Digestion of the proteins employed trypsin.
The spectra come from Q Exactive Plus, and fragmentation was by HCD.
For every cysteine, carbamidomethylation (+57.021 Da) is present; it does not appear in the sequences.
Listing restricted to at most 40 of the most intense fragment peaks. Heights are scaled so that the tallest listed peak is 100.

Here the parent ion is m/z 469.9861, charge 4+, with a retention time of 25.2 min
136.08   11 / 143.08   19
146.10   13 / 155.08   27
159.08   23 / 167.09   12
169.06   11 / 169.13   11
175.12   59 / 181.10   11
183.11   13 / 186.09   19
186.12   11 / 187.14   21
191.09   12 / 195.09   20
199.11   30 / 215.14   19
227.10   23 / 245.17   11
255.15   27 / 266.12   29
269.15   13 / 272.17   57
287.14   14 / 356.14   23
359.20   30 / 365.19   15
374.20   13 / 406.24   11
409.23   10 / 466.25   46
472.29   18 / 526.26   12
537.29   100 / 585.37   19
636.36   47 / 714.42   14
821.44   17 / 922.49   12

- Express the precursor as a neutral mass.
  M = (m/z − 1.00728) × 4 = 1875.915 Da.

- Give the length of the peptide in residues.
  Residues: 19.

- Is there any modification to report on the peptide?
  Nope.

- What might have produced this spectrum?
    GPVGHAFASMTGQVAGHPR, 99%

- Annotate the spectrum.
  b2 155.08 | int. AS 159.08 | int. GH-CO 167.09 | y1 175.12 | int. GQ 186.09 | int. GH 195.09 | y2-NH3 255.15 | int. GHA 266.12 | y5²⁺ 269.15 | y2 272.17 | int. TGQ 287.14 | int. VGHA 365.19 | y7-NH3²⁺ 374.20 | y3 409.23 | y4 466.25 | y5 537.29 | y6 636.36 | y8 821.44 | y9 922.49

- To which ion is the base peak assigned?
  It is y5 at m/z 537.29: the last 5 residues (AGHPR), charge 1+.

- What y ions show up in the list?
  y1, y2, y3, y4, y5, y6, y8 and y9.

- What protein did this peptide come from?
  Formaldehyde-activating enzyme domain-containing protein (LMG27198_12720, A0A9W6GSY5, Methylocystis echinoides), residues 35 to 53.

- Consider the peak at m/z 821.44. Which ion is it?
  Peak at m/z 821.44, assigned y8: the last 8 residues (GQVAGHPR), charge 1+.